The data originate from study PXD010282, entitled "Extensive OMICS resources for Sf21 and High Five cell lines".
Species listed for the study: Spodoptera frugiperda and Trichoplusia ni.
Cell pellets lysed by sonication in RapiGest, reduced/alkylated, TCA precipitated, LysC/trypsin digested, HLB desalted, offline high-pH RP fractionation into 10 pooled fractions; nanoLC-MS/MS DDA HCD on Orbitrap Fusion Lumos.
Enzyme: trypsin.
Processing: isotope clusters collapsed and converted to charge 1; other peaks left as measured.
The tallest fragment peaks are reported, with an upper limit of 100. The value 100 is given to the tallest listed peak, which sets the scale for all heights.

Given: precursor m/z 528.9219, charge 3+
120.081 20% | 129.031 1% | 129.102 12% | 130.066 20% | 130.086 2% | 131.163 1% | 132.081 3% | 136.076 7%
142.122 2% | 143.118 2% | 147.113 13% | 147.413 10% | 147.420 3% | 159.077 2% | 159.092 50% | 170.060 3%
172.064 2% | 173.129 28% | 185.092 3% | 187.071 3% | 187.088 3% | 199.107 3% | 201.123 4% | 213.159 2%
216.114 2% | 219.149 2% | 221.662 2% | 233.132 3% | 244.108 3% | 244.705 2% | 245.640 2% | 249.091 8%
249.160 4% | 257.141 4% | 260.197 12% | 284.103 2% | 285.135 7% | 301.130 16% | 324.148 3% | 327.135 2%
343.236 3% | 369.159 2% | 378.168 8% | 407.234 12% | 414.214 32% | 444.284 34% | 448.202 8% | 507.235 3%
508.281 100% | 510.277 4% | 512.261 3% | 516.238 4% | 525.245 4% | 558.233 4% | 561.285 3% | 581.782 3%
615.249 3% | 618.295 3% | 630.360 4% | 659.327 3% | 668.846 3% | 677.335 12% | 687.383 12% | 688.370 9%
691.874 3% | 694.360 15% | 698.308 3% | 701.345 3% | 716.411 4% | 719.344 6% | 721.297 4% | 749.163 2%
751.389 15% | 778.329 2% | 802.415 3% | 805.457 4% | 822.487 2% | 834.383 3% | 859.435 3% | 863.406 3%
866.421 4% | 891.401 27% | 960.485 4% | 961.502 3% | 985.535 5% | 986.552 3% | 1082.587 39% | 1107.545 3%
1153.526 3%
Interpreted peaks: y1 +K (147.11) | y2 +L (260.20) | y3 +M[Oxidation] (407.23) | y4 +T (508.28) | y5 +W (694.36) | y6 +G (751.39) | y7 +D (866.42) | b3 +LYH (414.21) | b4 +F (561.29) | b5 +G (618.30) | b6 +T (719.34) | b7 +D (834.38) | b8 +G (891.40) | y1-H2O (129.10) | y1-NH3 (130.09) | y3-CH4SO (343.24) | y4-CH4SO (444.28) | y4-H2O(2+) (245.64) | y5-CH4SO (630.36) | y5-NH3 (677.34) | y6-CH4SO (687.38) | y7-CH4SO (802.42) | y9-CH4SO (960.49) | y10-CH4SO (1107.55) | y10-H2O (1153.53) | b6-H2O (701.35) | a2 (249.16) | a8 (863.41) | internal-GT (159.08) | internal-GW-CO (216.11) | internal-GW (244.11) | internal-TM[Oxidation] (249.09) | internal-HF-CO (257.14) | internal-HF (285.14) | internal-YH (301.13) | internal-YHF (448.20) | immonium F (120.08) | immonium Y (136.08) | immonium W (159.09)
Peptide call: LYHFGTDGWTM[Oxidation]LK
Estimated confidence: high
PTMs: oxidation on M11
Molecular formula: C74H105N17O20S
Calculated mass: 1583.7443 Da
Explained intensity: 67%
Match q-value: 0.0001
Protein: Elongator complex protein 2 (LOC113504443, A0A7E5WQA6)
Species: Trichoplusia ni
Neutral mass: 1583.744 Da